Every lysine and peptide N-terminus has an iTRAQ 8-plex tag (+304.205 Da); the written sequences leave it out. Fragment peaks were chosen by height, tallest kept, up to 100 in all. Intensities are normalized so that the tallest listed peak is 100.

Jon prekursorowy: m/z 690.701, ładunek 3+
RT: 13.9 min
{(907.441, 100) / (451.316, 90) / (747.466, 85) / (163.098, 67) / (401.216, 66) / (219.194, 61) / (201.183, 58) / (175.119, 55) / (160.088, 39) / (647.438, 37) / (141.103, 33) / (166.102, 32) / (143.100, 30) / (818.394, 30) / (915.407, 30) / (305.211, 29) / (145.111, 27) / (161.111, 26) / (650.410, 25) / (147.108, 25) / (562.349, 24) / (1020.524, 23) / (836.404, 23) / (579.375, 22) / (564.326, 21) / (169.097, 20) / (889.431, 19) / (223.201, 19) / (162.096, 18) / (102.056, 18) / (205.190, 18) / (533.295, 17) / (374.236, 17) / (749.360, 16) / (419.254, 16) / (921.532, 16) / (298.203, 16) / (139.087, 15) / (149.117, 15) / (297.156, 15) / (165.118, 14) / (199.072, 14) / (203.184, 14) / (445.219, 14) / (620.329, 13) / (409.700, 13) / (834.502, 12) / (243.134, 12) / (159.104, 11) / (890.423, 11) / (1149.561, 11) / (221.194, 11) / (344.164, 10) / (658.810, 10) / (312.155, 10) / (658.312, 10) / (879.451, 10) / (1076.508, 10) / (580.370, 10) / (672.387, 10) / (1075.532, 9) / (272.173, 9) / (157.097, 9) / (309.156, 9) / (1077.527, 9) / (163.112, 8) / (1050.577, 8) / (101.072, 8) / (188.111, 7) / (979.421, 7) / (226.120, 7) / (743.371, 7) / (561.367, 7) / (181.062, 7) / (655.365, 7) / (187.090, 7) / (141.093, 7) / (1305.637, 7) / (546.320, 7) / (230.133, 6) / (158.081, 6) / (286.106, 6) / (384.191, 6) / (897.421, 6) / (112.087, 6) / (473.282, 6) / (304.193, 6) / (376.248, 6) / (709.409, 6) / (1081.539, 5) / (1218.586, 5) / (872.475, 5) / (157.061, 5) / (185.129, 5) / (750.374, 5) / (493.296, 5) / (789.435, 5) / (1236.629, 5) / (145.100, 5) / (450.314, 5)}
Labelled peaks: [(907.441, "b6"), (451.316, "y1"), (747.466, "y4"), (818.394, "b5-18"), (305.211, "tag ion"), (650.410, "y3"), (562.349, "y2-17"), (1020.524, "b7"), (836.404, "b5"), (579.375, "y2"), (889.431, "b6-18"), (102.056, "Imm-E"), (533.295, "b2"), (374.236, "y4^2+"), (419.254, "b1"), (921.532, "y6"), (297.156, "internal PAQ"), (620.329, "b3"), (834.502, "y5"), (1149.561, "b8"), (879.451, "a6"), (1050.577, "y7"), (101.072, "Imm-Q"), (561.367, "y2-18"), (1218.586, "b9-18")]
Best match: NNSESAIESSPAQK
ID confidence: 99%
PTMs: only the fixed ones | Molecular formula: C72[13C]14H144N24[15N]2O32 | Intensity explained: 36% | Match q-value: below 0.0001 | Species: Acanthochromis polyacanthus | Precursor neutral mass: 2069.081 Da | Residues whose order the peaks leave open: E4-S5

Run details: Sample: Acanthochromis polyacanthus. Recorded for this sample: material: whole brain; time: juvenile, 5 weeks old; extract: protein, tryptic peptides, SCX fractionated; mixed channels: control and elevated CO2 (short-term, long-term, inter-generational) for sensitive and tolerant parental phenotypes. Protease: trypsin. These spectra were measured on Q Exactive HF.